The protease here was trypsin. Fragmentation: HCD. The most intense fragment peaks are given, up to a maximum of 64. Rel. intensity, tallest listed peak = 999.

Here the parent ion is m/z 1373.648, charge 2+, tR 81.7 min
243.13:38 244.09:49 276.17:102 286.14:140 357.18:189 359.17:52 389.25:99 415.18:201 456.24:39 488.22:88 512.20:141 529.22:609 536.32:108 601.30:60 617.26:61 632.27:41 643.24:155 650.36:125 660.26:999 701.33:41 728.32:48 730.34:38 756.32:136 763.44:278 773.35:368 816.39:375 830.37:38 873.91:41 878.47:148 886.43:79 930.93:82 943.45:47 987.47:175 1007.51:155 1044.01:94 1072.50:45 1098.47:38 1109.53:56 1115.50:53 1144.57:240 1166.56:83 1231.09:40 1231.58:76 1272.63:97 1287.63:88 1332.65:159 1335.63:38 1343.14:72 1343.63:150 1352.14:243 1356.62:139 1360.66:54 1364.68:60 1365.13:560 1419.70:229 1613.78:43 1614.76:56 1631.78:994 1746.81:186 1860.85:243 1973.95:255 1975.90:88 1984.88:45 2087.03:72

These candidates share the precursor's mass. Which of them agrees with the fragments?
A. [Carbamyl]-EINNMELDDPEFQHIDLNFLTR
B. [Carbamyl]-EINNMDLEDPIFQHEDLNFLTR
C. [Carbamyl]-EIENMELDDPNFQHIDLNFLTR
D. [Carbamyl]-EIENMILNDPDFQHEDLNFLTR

The answer is D. b and y ions matched to peaks: 9 for A, 13 for B, 16 for C and 29 for D.

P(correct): 0.99
Fragment ions:
276.17  y2
389.25  y3
536.32  y4
650.36  y5
763.44  y6
878.47  y7
1007.51  y8
1144.57  y9
1272.63  y10
1419.70  y11
1631.78  y13
816.39  y13^2
1746.81  y14
873.91  y14^2
1860.85  y15
930.93  y15^2
1973.95  y16
987.47  y16^2
2087.03  y17
1044.01  y17^2
1109.53  y18^2
1166.56  y19^2
286.14  b2
415.18  b3
529.22  b4
660.26  b5
773.35  b6
886.43  b7
1115.50  b9
1614.76  y13-NH3
512.20  b4-NH3
643.24  b5-NH3
756.32  b6-NH3
1098.47  b9-NH3
632.27  a5
1365.13  prec-NH3^2
243.13  internal-IE
244.09  internal-EN
357.18  internal-IEN
359.17  internal-NMI
456.24  internal-ILND
488.22  internal-IENM